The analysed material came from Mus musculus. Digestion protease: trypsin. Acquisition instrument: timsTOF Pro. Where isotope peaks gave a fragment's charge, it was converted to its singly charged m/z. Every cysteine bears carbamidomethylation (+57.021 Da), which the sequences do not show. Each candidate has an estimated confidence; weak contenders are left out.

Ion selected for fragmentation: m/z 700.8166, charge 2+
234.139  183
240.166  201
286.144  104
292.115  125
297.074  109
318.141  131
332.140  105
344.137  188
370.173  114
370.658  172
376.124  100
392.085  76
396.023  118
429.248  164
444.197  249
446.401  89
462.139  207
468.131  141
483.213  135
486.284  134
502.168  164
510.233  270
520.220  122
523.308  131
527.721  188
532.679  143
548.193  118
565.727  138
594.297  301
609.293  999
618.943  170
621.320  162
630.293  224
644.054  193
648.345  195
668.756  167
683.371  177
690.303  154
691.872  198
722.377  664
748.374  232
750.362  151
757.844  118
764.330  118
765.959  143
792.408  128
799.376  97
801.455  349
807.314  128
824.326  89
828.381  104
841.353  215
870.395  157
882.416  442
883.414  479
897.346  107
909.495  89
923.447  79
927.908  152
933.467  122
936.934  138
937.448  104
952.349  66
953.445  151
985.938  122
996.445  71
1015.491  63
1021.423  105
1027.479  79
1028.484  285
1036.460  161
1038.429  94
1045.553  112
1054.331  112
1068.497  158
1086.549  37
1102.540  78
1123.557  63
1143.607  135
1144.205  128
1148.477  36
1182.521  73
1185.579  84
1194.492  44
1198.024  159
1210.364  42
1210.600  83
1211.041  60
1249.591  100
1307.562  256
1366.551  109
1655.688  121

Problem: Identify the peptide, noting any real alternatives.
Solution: AFNDACLVYDGR
ID confidence: firm, 99%

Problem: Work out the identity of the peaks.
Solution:
y4: 510.23
y5: 609.29
y6: 722.38
y7: 882.42
y7 isotope: 883.41
y8: 953.45
b9-H2O: 1036.46
y9: 1068.50
y10: 1182.52

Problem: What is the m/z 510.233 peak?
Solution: The peak at m/z 510.233 belongs to y4, i.e. the last 4 residues (YDGR), charge 1+.

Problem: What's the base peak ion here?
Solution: m/z 609.293 = y5; the last 5 residues (VYDGR), charge 1+.

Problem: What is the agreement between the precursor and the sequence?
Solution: The m/z calculates to 700.8168, so the error is -0.3 ppm.

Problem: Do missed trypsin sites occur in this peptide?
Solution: No missed sites.